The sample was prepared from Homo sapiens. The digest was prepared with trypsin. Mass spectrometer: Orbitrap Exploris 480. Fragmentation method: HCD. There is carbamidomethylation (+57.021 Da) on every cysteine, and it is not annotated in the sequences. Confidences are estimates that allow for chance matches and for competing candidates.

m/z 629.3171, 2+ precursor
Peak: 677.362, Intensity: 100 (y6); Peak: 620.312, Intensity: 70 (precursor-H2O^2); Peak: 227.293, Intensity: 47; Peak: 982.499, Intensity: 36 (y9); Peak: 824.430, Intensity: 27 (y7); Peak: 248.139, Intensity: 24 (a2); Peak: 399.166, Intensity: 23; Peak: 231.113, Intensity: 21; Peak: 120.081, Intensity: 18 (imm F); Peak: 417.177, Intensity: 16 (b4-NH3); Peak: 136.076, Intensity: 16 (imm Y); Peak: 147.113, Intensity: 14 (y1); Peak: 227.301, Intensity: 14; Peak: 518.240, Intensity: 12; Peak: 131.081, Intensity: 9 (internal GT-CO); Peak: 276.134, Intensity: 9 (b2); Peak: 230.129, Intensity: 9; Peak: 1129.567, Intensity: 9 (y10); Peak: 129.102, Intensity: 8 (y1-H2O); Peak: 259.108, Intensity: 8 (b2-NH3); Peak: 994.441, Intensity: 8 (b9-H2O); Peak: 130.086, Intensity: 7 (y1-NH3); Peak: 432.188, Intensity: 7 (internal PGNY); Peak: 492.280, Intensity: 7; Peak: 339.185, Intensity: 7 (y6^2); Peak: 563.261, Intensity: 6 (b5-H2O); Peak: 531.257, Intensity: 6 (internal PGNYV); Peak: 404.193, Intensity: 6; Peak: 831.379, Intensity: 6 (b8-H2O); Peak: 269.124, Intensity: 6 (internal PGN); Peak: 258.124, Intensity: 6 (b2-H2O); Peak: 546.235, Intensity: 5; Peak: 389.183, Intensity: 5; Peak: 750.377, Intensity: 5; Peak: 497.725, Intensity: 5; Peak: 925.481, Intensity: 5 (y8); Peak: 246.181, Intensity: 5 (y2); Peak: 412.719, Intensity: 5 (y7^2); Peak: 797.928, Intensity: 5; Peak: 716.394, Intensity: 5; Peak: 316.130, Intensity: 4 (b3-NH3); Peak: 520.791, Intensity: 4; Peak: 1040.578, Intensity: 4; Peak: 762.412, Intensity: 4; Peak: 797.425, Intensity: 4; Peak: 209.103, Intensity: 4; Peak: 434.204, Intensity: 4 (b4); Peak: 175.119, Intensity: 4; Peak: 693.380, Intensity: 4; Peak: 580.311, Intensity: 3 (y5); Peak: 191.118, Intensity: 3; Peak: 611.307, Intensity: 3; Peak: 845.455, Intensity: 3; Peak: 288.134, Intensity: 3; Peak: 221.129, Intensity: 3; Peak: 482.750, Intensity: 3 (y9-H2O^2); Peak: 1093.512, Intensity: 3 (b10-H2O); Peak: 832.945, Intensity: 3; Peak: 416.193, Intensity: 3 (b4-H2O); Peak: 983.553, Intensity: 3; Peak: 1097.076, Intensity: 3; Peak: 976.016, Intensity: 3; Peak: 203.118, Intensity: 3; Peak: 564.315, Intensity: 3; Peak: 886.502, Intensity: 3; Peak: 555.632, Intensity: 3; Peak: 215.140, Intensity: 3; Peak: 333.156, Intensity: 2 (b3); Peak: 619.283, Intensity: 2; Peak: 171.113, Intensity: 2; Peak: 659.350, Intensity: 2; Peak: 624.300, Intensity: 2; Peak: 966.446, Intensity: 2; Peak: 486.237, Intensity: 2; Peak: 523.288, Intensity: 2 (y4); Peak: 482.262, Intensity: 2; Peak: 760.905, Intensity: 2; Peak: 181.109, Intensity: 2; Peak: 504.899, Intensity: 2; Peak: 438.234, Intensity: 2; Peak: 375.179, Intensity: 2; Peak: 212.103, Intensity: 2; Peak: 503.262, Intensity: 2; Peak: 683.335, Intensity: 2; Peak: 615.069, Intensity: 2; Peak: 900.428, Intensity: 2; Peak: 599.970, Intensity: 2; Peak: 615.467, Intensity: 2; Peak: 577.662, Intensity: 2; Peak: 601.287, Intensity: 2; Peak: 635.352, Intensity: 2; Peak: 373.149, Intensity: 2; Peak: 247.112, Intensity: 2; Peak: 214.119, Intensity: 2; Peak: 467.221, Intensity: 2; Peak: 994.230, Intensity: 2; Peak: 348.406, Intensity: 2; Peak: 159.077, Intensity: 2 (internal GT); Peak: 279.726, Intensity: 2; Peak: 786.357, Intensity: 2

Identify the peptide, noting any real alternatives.
1. QFGTFPGNYVK	high, 99%

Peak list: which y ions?
y1, y2, y4, y5, y6, y7, y8, y9 and y10.